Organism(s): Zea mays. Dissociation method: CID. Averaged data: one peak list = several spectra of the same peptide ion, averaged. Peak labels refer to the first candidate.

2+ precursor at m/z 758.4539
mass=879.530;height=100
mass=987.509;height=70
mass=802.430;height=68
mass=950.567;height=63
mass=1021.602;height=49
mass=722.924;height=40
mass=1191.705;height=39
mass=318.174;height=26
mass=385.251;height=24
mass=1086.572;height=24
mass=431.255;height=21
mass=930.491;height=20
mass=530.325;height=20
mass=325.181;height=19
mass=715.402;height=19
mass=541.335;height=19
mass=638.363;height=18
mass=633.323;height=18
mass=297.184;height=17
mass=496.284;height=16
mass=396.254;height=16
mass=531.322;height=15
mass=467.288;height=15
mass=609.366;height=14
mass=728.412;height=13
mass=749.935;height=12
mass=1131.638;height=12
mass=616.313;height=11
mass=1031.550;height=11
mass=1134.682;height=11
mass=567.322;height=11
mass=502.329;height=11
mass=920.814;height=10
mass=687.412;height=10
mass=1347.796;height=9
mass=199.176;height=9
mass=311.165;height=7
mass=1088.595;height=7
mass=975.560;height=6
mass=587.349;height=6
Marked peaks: a4 297.184, internal PGVG 311.165, b4 325.181, y3 385.251, y4-NH3 467.288, y5 541.335, y15++ 722.924, precursor-NH3++ 749.935, y8 879.530, y9 950.567, y10 1021.602, b13 1131.638, y11 1134.682, y12 1191.705, y14 1347.796
Rank 1: APGVGLAAPQIGVPLR (99%)
PTMs: none
Chemical formula: C69H118N20O18
Monoisotopic mass: 1514.8933 Da
Explained intensity: 48%